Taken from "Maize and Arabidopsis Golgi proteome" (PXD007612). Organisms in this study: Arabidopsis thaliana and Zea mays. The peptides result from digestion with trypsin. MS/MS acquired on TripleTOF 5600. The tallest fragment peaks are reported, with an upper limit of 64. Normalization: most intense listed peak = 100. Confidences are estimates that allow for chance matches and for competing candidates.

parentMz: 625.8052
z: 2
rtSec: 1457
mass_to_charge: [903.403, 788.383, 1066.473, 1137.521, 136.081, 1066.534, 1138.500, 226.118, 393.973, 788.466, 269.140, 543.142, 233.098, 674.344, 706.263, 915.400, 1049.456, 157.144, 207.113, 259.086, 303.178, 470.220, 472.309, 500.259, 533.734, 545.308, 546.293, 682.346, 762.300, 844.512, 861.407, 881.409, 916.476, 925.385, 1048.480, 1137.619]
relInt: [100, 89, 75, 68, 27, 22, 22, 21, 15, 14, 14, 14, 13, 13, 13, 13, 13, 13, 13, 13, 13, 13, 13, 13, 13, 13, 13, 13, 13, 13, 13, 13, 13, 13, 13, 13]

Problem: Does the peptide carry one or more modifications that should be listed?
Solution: Nope.

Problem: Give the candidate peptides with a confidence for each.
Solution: IAYDNEELQR, probability 0.99

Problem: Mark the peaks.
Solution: y2 (303.18); y4 (545.31); y5 (674.34); y6 (788.38); y7 (903.40); y8 (1066.47); y8(2+) (533.73); y9 (1137.52); y8-H2O (1048.48); y8-NH3 (1049.46); EE internal (259.09)

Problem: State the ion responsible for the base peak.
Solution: It is y7 at m/z 903.403: the last 7 residues (DNEELQR), charge 1+.

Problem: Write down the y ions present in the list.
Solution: y2, y4, y5, y6, y7, y8 and y9.

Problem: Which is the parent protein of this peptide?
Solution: BAG family molecular chaperone regulator 7 (BAG7_0, A0A3L6ETT0, Zea mays), residues 324 to 333.

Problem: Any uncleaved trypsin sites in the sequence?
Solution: No missed cleavages.